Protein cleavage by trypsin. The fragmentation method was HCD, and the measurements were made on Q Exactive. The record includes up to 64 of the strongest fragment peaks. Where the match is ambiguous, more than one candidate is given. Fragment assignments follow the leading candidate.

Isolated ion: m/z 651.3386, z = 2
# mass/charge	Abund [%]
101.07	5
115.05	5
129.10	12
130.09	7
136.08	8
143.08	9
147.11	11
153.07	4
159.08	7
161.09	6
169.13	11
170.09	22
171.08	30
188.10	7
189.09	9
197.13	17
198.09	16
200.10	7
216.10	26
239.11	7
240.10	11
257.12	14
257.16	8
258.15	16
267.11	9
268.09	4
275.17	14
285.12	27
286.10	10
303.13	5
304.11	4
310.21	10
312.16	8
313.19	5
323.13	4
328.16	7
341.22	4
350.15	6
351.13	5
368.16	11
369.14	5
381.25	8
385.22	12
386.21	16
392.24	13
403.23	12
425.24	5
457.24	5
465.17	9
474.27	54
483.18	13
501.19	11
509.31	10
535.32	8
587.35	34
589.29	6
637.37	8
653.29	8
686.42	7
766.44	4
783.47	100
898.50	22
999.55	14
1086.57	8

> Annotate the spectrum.
- 147.11: y1 +K
- 275.17: y2 +Q
- 403.23: y3 +Q
- 474.27: y4 +A
- 587.35: y5 +I
- 686.42: y6 +V
- 783.47: y7 +P
- 392.24: y7 2+
- 898.50: y8 +D
- 999.55: y9 +T
- 1086.57: y10 +S
- 115.05: b2 +GG
- 216.10: b3 +T
- 303.13: b4 +S
- 129.10: y1-H2O
- 130.09: y1-NH3
- 257.16: y2-H2O
- 258.15: y2-NH3
- 385.22: y3-H2O
- 386.21: y3-NH3
- 457.24: y4-NH3
- 766.44: y7-NH3
- 198.09: b3-H2O
- 285.12: b4-H2O
- 501.19: b6-H2O
- 188.10: a3
- 159.08: internal-GT
- 161.09: internal-TS-CO
- 169.13: internal-PV-CO
- 171.08: internal-TS-H2O
- 189.09: internal-TS
- 197.13: internal-PV
- 200.10: internal-AQ
- 257.12: internal-QQ
- 286.10: internal-STD-H2O
- 304.11: internal-STD
- 310.21: internal-PVI
- 312.16: internal-DPV
- 313.19: internal-IAQ
- 328.16: internal-AQQ
- 381.25: internal-PVIA
- 425.24: internal-DPVI
- 509.31: internal-PVIAQ
- 637.37: internal-PVIAQQ
- 101.07: immonium Q

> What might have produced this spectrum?
1. GGTSTDPVIAQQK (confident)